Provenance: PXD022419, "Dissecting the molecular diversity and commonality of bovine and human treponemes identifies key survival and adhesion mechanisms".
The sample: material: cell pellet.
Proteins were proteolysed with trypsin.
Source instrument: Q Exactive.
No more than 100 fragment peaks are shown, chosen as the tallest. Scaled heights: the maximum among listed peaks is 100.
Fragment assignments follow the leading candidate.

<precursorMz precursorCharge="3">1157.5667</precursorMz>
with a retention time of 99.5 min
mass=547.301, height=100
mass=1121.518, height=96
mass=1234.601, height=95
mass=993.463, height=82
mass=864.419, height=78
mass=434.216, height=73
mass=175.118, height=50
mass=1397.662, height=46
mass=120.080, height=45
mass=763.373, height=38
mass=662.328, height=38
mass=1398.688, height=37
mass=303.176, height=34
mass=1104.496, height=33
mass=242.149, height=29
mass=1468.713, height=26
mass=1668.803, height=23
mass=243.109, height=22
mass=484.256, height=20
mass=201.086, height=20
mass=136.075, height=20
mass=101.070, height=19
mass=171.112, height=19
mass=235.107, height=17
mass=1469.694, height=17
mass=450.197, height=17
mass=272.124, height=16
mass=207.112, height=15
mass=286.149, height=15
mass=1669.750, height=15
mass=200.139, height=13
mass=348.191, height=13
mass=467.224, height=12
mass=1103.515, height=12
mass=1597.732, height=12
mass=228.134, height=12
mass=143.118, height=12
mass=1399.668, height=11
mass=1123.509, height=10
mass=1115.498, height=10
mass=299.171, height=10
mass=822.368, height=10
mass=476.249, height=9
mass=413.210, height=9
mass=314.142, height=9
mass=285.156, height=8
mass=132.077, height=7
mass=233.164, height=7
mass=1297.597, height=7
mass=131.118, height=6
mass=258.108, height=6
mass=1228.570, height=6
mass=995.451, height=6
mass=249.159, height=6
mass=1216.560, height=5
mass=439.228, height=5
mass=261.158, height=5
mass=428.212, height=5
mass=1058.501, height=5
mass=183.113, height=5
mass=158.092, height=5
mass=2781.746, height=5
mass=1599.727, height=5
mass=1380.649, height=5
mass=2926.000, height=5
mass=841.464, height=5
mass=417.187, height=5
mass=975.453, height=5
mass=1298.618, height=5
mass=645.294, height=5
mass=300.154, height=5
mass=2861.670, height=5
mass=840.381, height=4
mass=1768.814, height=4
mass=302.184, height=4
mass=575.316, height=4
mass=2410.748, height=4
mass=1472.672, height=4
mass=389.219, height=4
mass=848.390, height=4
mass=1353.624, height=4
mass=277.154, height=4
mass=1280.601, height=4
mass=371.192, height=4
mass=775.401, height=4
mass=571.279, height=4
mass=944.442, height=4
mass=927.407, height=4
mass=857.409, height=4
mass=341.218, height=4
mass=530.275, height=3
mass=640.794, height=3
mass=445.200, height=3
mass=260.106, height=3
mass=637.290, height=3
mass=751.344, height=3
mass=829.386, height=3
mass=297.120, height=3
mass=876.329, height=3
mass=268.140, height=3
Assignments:
101.070	Q immonium
120.080	F immonium
136.075	Y immonium
143.118	a(2)
158.092	y(1)-NH3
171.112	b(2)
175.118	y(1)
200.139	internal-LN-CO
201.086	internal-AE
207.112	internal-SF-CO
228.134	internal-LN
233.164	internal-FI-CO
235.107	internal-SF
242.149	internal-IQ
243.109	internal-NQ
249.159	internal-YL-CO
258.108	internal-QE
260.106	internal-MQ
261.158	internal-FI
272.124	internal-AEA
277.154	internal-YL
285.156	b(3)
286.149	y(2)-NH3
299.171	internal-QVA
300.154	internal-VAE
303.176	y(2)
314.142	internal-NQA
341.218	internal-IQV
348.191	internal-ISF
371.192	internal-LQE
389.219	internal-FIQ
413.210	b(4)
417.187	y(3)-NH3
428.212	internal-QVAE
434.216	y(3)
467.224	b(5)-NH3
476.249	internal-SFIQ
484.256	b(5)
530.275	y(4)-NH3
547.301	y(4)
571.279	b(6)
645.294	y(5)-NH3
662.328	y(5)
763.373	y(6)
840.381	b(9)-NH3
857.409	b(9)
864.419	y(7)
927.407	b(10)-NH3
944.442	b(10)
975.453	y(8)-H2O
993.463	y(8)
1103.515	y(9)-H2O
1104.496	y(9)-NH3
1115.498	b(12)
1121.518	y(9)
1228.570	b(13)
1234.601	y(10)
1297.597	b(14)-H2O
1380.649	y(11)-NH3
1397.662	y(11)
1468.713	y(12)
1597.732	y(13)
1668.803	y(14)
Matches:
  GLNQASTNASNGISFIQVAEAYLQETTDIMQR - very high
Mods: none; Chemical formula: C147H236N42O53S; Calculated mass: 3469.6784 Da; Error: -0.0 ppm; Explained intensity: 84%; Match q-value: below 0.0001; Order not shown by the fragments: G1-L2, T7-A9, N11-G12, S14-V18